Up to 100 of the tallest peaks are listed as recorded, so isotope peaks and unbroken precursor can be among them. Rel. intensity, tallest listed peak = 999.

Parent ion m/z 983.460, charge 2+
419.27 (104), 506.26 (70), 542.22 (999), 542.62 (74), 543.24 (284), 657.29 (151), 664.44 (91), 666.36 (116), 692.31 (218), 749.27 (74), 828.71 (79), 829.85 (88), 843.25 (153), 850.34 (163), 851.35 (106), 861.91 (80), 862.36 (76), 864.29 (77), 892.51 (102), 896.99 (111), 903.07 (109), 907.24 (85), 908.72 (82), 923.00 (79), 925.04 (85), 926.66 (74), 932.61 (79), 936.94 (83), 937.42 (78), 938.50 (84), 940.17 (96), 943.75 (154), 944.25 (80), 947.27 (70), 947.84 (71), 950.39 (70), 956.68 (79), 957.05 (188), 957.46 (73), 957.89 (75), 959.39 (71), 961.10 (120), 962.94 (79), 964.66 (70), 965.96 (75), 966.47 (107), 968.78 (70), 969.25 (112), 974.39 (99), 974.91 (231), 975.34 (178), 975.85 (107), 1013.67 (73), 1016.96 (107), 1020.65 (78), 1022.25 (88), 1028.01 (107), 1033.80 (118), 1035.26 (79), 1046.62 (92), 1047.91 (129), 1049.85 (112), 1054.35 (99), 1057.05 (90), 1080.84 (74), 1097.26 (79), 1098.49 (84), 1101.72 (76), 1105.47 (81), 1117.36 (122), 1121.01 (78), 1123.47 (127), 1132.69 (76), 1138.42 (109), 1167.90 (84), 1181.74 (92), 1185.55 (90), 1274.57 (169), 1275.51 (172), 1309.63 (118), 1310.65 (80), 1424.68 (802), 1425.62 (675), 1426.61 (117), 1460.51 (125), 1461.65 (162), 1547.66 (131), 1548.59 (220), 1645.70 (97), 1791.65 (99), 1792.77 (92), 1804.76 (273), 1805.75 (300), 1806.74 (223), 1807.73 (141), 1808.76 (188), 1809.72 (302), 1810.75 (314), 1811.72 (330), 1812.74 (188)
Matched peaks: b1 = 419.27, b2 = 506.26, y4 = 542.22, y5 = 657.29, a3 = 664.44, b3 = 692.31, b4 = 749.27, y7 = 843.25, b5 = 850.34, b5+i = 851.35, b6 = 937.42, prec-H2O^2 = 974.39, y9-H2O = 1098.49, b7-H2O = 1105.47, b7 = 1123.47, y11 = 1274.57, b9 = 1309.63, b9+i = 1310.65, b10 = 1424.68, b10+i = 1425.62, y12 = 1460.51, y13 = 1547.66, b13 = 1791.65, b13+i = 1792.77
Best candidate: (+304.21)-NSWGTSWGEDGYFR
Reliability: 99%
Modifications: a TMTpro tag on the N-terminus
Formula: C83[13C]7H121N21[15N]2O27
Monoisotopic mass: 1964.8978 Da
Share of listed intensity explained: 35%
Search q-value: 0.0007
Precursor neutral mass: 1964.905 Da
Order taken from the database: G8-E9, G11-F13

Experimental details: organism=Macaca mulatta. Seminal fluid proteins digested on S-Trap micro with trypsin, labelled with TMTpro 18-plex in two plexes with pooled references; 2D reversed-phase fractionation (20 fractions), 140-min LC, Orbitrap Fusion SPS-MS3. Sample details: run type: fraction series; material: seminal fluid; mixed conditions: pre-THC, moderate THC, heavy THC and post-discontinuation samples plus pooled reference. The proteins had been digested by trypsin. MS instrument: Orbitrap Fusion. Fragments were measured at unit resolution, so match them within 0.5 m/z.